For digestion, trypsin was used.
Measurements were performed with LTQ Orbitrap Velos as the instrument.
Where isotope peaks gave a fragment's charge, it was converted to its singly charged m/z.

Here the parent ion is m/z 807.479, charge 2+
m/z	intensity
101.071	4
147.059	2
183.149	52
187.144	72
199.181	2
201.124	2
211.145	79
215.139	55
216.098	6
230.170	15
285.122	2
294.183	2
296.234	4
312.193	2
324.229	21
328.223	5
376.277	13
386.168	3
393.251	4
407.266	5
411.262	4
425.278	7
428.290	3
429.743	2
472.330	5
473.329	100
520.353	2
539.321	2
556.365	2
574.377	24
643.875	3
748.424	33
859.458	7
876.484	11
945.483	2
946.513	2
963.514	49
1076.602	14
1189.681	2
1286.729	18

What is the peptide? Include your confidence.
TIIPLISQC[Propionamide]TPK[TMT6plex]
Estimated confidence: very high, 99%

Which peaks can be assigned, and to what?
immonium Q at 101.071 | int(IP-CO) at 183.149 | a2 at 187.144 | int(IS) at 201.124 | int(IP) at 211.145 | b2 at 215.139 | int(SQ) at 216.098 | whole tag at 230.170 | int(IIP) at 324.229 | b3 at 328.223 | y1 at 376.277 | b4-H2O at 407.266 | int(PLIS) at 411.262 | b4 at 425.278 | y2 at 473.329 | b5-H2O at 520.353 | int(PLISQ) at 539.321 | y3-H2O at 556.365 | y3 at 574.377 | y9++ at 643.875 | y4 at 748.424 | y5-NH3 at 859.458 | y5 at 876.484 | y6 at 963.514 | y7 at 1076.602 | y8 at 1189.681 | y9 at 1286.729

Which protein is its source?
Malate dehydrogenase, mitochondrial (Mdh2, P08249), residues 204 to 215.